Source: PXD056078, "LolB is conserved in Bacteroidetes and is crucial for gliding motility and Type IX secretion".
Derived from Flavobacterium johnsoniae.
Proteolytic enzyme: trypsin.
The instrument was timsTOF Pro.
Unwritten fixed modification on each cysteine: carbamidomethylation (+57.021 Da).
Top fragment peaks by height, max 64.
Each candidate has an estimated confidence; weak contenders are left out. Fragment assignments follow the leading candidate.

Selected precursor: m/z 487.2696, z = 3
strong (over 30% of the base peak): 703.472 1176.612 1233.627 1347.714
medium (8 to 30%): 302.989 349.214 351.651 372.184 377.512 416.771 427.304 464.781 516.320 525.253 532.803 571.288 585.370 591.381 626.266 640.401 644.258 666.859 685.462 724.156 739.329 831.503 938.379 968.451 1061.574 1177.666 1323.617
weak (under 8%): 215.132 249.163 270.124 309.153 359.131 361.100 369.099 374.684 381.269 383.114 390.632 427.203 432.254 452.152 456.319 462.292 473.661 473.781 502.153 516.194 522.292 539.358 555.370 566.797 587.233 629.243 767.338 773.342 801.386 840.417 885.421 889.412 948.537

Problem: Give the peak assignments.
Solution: [(462.29, "y4"), (703.47, "y6 +LK"), (473.78, "y8^2 +DQ"), (1061.57, "y9 +D"), (1176.61, "y10 +D"), (1233.63, "y11 +G"), (685.46, "y6-H2O"), (464.78, "y8-H2O^2"), (522.29, "y9-H2O^2"), (739.33, "b7-H2O"), (456.32, "internal-LKIT")]

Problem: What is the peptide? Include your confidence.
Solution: ILGDDDQLKITTK
Confidence: high, 99%